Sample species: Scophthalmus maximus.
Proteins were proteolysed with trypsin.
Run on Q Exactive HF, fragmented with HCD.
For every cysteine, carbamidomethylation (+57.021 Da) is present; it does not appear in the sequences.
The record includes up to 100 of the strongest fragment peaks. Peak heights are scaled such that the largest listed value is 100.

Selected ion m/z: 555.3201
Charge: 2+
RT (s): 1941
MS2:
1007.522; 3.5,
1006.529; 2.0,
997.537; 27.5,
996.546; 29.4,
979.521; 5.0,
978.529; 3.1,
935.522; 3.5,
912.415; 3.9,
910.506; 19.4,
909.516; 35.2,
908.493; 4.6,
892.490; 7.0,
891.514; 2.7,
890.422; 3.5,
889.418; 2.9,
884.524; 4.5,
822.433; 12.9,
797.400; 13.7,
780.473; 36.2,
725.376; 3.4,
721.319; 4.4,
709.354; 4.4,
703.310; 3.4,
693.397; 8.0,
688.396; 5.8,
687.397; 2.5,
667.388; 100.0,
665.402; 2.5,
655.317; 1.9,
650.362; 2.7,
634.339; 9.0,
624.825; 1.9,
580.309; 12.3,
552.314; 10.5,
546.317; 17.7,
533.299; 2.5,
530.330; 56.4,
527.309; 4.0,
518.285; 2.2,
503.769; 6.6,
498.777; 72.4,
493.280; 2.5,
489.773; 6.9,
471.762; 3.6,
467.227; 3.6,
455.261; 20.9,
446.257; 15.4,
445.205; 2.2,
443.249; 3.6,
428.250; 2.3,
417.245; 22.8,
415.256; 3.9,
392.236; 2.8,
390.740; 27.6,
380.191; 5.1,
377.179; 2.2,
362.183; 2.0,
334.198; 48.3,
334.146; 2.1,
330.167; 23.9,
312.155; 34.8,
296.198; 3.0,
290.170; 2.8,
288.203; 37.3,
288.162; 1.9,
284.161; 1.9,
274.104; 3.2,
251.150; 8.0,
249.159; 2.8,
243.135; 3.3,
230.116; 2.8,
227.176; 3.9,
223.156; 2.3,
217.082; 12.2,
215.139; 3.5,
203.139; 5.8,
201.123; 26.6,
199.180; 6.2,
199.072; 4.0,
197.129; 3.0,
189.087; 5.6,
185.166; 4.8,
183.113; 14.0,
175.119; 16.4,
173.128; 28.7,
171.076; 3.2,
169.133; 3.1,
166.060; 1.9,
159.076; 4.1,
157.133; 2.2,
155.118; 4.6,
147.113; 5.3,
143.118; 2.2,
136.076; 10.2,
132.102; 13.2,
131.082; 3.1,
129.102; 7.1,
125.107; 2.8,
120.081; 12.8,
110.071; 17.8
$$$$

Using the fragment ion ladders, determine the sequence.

At charge 2+, a precursor m/z of 555.3201 gives a neutral mass of 1108.626 Da.

y ladder as read from the C-terminus, with water plus a proton (19.018) as the base:
y1 175.119: +156.101 = R
y2 288.203: +113.084 = L/I
y3 417.245: +129.042 = E
y4 530.330: +113.085 = L/I
y5 667.388: +137.058 = H
y6 780.473: +113.085 = L/I
y7 909.516: +129.043 = E
y8 996.546: +87.030 = S
Mass difference, last y ion to MH+: 113.09 = L/I

b ladder, starting at 1.007 for a proton, read from the N-terminus:
b2 201.123: +200.116 = a gap (could be L/I + S, or T + V, in either order)
b3 330.167: +129.044 = E
b4 443.249: +113.082 = L/I
b5 580.309: +137.060 = H
b6 693.397: +113.088 = L/I
b7 822.433: +129.036 = E
b8 935.522: +113.089 = L/I
Difference between MH+ less water and the last b ion: 156.10 = R

The match is the peptide LSELHLELR. Its calculated mass is 1108.624 Da. Telling L from I takes more than these masses.

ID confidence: near certain, 99%
Fragment annotation: [(110.07, "imm. H"), (173.13, "a2"), (175.12, "y1"), (183.11, "b2-H2O"), (189.09, "internal SE-CO"), (199.07, "internal SE-H2O"), (201.12, "b2"), (215.14, "internal EL-CO"), (217.08, "internal SE"), (223.16, "internal LH-CO"), (243.14, "internal EL"), (251.15, "internal LH"), (288.20, "y2"), (312.16, "b3-H2O"), (330.17, "b3"), (334.20, "y5++"), (362.18, "internal ELH-H2O"), (380.19, "internal ELH"), (390.74, "y6++"), (415.26, "a4"), (417.25, "y3"), (443.25, "b4"), (446.26, "y7-H2O++"), (455.26, "y7++"), (467.23, "internal SELH"), (489.77, "y8-H2O++"), (493.28, "internal ELHL"), (498.78, "y8++"), (530.33, "y4"), (546.32, "precursor-H2O++"), (552.31, "a5"), (580.31, "b5"), (650.36, "y5-NH3"), (665.40, "a6"), (667.39, "y5"), (693.40, "b6"), (780.47, "y6"), (822.43, "b7"), (892.49, "y7-NH3"), (909.52, "y7"), (935.52, "b8"), (978.53, "y8-H2O"), (979.52, "y8-NH3"), (996.55, "y8")]